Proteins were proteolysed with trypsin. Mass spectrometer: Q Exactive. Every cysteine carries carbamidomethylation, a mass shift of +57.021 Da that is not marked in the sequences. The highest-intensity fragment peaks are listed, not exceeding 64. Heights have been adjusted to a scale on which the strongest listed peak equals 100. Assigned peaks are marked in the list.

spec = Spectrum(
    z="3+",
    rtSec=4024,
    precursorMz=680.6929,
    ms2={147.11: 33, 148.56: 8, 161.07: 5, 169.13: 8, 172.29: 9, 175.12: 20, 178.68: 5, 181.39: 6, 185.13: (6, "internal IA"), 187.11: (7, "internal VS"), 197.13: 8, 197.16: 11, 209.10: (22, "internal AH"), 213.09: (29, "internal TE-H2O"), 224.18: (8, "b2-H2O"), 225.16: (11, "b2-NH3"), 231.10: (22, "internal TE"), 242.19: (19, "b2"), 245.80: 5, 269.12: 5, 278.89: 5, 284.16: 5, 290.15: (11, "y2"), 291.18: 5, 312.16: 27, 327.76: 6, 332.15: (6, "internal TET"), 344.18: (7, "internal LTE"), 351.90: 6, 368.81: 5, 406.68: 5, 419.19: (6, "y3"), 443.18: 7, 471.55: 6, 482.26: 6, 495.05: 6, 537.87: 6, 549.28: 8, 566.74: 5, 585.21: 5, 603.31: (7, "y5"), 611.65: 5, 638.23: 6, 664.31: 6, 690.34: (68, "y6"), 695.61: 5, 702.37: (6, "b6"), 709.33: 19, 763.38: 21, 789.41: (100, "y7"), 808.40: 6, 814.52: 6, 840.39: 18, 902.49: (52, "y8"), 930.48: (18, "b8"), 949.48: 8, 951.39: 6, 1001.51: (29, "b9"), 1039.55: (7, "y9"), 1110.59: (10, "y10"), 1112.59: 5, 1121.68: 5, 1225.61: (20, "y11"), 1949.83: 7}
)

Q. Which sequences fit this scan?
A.
  KLTETEIDAHLVSIAERD - high

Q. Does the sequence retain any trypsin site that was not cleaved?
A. The chain stayed uncut after K1 and R17, which makes 2.

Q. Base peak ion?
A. The signal at m/z 789.41 corresponds to y7, namely the last 7 residues (VSIAERD), charge 1+.

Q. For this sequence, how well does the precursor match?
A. The calculated m/z equals 680.6918; accordingly, the error equals +1.7 ppm.